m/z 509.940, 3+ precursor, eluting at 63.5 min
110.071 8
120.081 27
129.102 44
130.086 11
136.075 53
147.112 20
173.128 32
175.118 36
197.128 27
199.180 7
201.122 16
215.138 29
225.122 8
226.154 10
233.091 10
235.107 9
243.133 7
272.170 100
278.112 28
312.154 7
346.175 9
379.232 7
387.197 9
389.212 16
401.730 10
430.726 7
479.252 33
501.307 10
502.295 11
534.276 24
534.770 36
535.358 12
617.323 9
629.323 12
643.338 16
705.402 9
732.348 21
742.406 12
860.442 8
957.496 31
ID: ELSLQPKDDIVDR [99%]
Formula: C65H110N18O24
Calculated monoisotopic mass: 1526.7940 Da
Explained intensity: 38%
Cleavages seen: 8 of 12
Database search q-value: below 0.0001
Taxon: Sparus aurata
Assigned peaks:
110.071 8 ?
120.081 27 ?
129.102 44 ?
130.086 11 ?
136.075 53 ?
147.112 20 ?
173.128 32 ?
175.118 36 y1
197.128 27 ?
199.180 7 ?
201.122 16 ?
215.138 29 a2
225.122 8 b2-H2O
226.154 10 ?
233.091 10 ?
235.107 9 ?
243.133 7 b2
272.170 100 ?
278.112 28 ?
312.154 7 b3-H2O
346.175 9 ?
379.232 7 ?
387.197 9 ?
389.212 16 y3
401.730 10 ?
430.726 7 y7²⁺
479.252 33 y8²⁺
501.307 10 ?
502.295 11 y4
534.276 24 y9-H2O²⁺
534.770 36 y9-NH3²⁺
535.358 12 ?
617.323 9 y5
629.323 12 ?
643.338 16 y11²⁺
705.402 9 ?
732.348 21 y6
742.406 12 ?
860.442 8 y7
957.496 31 y8

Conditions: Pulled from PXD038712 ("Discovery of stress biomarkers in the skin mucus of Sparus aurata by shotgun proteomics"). organism=Sparus aurata. Conditions of this sample: material: skin mucus; treatment: hypoxia. Protease for the digest: trypsin. Spectrometer: Q Exactive.